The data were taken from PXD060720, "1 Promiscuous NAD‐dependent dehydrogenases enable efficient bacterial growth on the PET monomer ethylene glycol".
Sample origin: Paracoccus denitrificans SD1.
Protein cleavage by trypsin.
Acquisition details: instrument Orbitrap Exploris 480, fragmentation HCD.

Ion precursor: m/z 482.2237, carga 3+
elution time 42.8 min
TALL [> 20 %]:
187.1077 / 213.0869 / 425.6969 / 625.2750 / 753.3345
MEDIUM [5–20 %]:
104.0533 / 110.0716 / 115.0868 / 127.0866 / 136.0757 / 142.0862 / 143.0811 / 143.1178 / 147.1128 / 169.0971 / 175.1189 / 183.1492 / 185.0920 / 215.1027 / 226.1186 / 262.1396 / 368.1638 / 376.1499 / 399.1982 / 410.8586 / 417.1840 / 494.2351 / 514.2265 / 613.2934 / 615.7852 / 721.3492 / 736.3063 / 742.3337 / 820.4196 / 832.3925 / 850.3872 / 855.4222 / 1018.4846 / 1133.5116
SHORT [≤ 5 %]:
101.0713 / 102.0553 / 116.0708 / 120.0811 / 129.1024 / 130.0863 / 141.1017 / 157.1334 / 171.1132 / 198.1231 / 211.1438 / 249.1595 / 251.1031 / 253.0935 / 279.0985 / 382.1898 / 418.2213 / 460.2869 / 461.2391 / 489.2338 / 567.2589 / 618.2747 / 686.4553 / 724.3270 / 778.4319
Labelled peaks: {"y1": 147.1128, "y2": 262.1396, "y3": 399.1982, "y4": 514.2265, "y5": 613.2934, "y6": 742.3337, "y7": 855.4222, "y8": 1018.4846, "y9": 1133.5116, "y9^2": 567.2589, "y10^2": 615.7852, "y10^3": 410.8586, "b2": 215.1027, "y1-H2O": 129.1024, "y1-NH3": 130.0863, "y6-H2O": 724.3270, "a2": 187.1077, "internal-PDY": 376.1499, "internal-PDYL": 489.2338, "internal-PDYLE": 618.2747, "immonium E": 102.0553, "immonium H": 110.0716, "immonium Y": 136.0757}
Peptide: DVPDYLEVDHN(deam)K
Probability: 0.99
Error: -1.7 ppm
Matched intensity: 42%
Protein match: Small ribosomal subunit protein uS4 (rpsD, A1BA23)
Position in protein: 163-174
Protein's organism: Paracoccus denitrificans
Order not fixed by the main ion series: D1-V2